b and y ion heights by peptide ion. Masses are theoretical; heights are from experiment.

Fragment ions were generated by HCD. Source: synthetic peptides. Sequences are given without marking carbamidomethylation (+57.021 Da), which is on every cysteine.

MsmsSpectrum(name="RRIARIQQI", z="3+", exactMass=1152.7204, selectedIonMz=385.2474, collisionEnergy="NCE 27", mz=np.array([511.820, 447.791, 383.762]), h=np.array([333, 999, 666]), annotation=["b(8)(2+)", "b(7)(2+)", "b(6)(2+)"])

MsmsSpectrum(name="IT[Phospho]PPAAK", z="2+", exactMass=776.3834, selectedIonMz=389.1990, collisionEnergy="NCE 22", mz=np.array([664.307, 483.293, 386.240, 295.105, 289.187, 242.150, 218.150, 147.113]), h=np.array([120, 999, 80, 320, 10, 50, 20, 40]), annotation=["y(6)", "y(5)", "y(4)", "b(2)", "y(3)", "y(5)(2+)", "y(2)", "y(1)"])

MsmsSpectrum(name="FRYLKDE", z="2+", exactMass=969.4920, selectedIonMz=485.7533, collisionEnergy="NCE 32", mz=np.array([823.446, 708.419, 667.330, 580.324, 504.266, 467.240, 412.219, 391.182, 354.713, 304.177, 263.087, 148.060]), h=np.array([240, 909, 40, 799, 40, 270, 999, 190, 50, 200, 519, 340]), annotation=["b(6)", "b(5)", "y(5)", "b(4)", "y(4)", "b(3)", "y(6)(2+)", "y(3)", "b(5)(2+)", "b(2)", "y(2)", "y(1)"])

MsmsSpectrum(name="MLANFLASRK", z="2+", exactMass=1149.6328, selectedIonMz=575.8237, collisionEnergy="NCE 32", mz=np.array([1019.600, 1004.535, 906.516, 835.478, 721.436, 574.367, 510.303, 461.283, 453.761, 390.246, 316.169, 245.132, 147.113]), h=np.array([110, 160, 999, 599, 360, 559, 370, 400, 300, 120, 230, 579, 839]), annotation=["y(9)", "b(9)", "y(8)", "y(7)", "y(6)", "y(5)", "y(9)(2+)", "y(4)", "y(8)(2+)", "y(3)", "b(3)", "b(2)", "y(1)"])

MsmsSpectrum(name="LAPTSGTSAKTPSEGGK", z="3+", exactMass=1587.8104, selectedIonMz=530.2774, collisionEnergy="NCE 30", mz=np.array([1206.596, 1119.564, 961.495, 874.463, 803.426, 738.370, 702.852, 675.331, 654.326, 603.802, 574.283, 560.286, 481.251, 477.230, 338.169, 287.645, 261.156, 185.128, 147.113]), h=np.array([17, 34, 51, 34, 51, 119, 999, 102, 440, 406, 237, 68, 17, 34, 34, 68, 68, 186, 17]), annotation=["y(13)", "y(12)", "y(10)", "y(9)", "y(8)", "y(16)(2+)", "y(15)(2+)", "y(7)", "y(14)(2+)", "y(13)(2+)", "y(6)", "y(12)(2+)", "y(10)(2+)", "y(5)", "y(7)(2+)", "y(6)(2+)", "y(3)", "b(2)", "y(1)"])

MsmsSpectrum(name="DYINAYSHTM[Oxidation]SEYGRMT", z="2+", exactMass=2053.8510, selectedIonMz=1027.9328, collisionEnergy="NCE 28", mz=np.array([1478.604, 1315.541, 1228.509, 1091.450, 1065.464, 990.402, 970.419, 968.404, 902.883, 888.888, 843.367, 832.346, 775.324, 756.334, 740.325, 739.806, 658.274, 627.292, 577.262, 506.225, 464.229, 392.182, 279.098, 251.106]), h=np.array([230, 526, 338, 580, 230, 324, 500, 391, 243, 540, 257, 999, 338, 135, 243, 216, 203, 459, 904, 310, 283, 338, 783, 500]), annotation=["y(12)", "y(11)", "y(10)", "y(9)", "b(9)", "y(8)", "y(16)(2+)", "b(16)(2+)", "b(15)(2+)", "y(15)(2+)", "y(7)", "y(14)(2+)", "y(13)(2+)", "y(6)", "b(6)", "y(12)(2+)", "y(11)(2+)", "y(5)", "b(5)", "b(4)", "y(4)", "b(3)", "b(2)", "y(2)"])

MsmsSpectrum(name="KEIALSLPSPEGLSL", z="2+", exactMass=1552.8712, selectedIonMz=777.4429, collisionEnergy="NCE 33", mz=np.array([1335.752, 1222.668, 1165.646, 999.536, 939.551, 912.504, 852.519, 799.420, 755.466, 711.896, 702.367, 642.382, 615.335, 611.838, 583.327, 555.350, 518.805, 518.282, 470.279, 442.266, 389.239, 371.229, 332.218, 258.145, 219.134, 132.102]), h=np.array([70, 240, 80, 10, 320, 90, 40, 509, 749, 20, 80, 330, 629, 70, 30, 440, 20, 20, 10, 180, 30, 300, 30, 230, 999, 200]), annotation=["b(13)", "b(12)", "b(11)", "y(10)", "b(9)", "y(9)", "b(8)", "y(8)", "b(7)", "b(14)(2+)", "y(7)", "b(6)", "y(6)", "b(12)(2+)", "b(11)(2+)", "b(5)", "b(10)(2+)", "y(5)", "b(9)(2+)", "b(4)", "y(4)", "b(3)", "y(3)", "b(2)", "y(2)", "y(1)"])

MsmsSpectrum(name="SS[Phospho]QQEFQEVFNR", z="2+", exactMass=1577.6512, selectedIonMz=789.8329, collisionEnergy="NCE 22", mz=np.array([1404.547, 1290.504, 1196.569, 1143.435, 1068.511, 1044.367, 939.468, 915.324, 792.400, 787.266, 664.341, 662.818, 640.197, 598.788, 535.299, 511.155, 436.230, 383.096, 289.162, 255.038, 175.119]), h=np.array([20, 50, 270, 120, 490, 80, 729, 80, 579, 50, 529, 150, 170, 50, 470, 90, 999, 20, 340, 20, 140]), annotation=["b(11)", "b(10)", "y(9)", "b(9)", "y(8)", "b(8)", "y(7)", "b(7)", "y(6)", "b(6)", "y(5)", "y(10)(2+)", "b(5)", "y(9)(2+)", "y(4)", "b(4)", "y(3)", "b(3)", "y(2)", "b(2)", "y(1)"])

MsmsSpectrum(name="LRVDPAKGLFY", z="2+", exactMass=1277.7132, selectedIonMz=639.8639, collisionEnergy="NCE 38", mz=np.array([950.578, 837.494, 795.440, 780.473, 652.378, 627.350, 581.341, 484.288, 475.793, 419.251, 390.740, 369.261, 329.150, 270.192, 182.081]), h=np.array([60, 120, 20, 150, 320, 20, 40, 999, 80, 220, 20, 20, 180, 50, 90]), annotation=["b(9)", "b(8)", "y(7)", "b(7)", "b(6)", "y(5)", "b(5)", "b(4)", "b(9)(2+)", "b(8)(2+)", "b(7)(2+)", "b(3)", "y(2)", "b(2)", "y(1)"])

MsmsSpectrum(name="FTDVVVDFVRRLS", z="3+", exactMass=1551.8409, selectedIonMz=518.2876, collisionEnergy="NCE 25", mz=np.array([703.394, 652.870, 595.356, 545.822, 496.288, 463.219, 389.240, 364.150, 249.123]), h=np.array([360, 999, 170, 230, 70, 20, 50, 50, 180]), annotation=["y(12)(2+)", "y(11)(2+)", "y(10)(2+)", "y(9)(2+)", "y(8)(2+)", "b(4)", "y(6)(2+)", "b(3)", "b(2)"])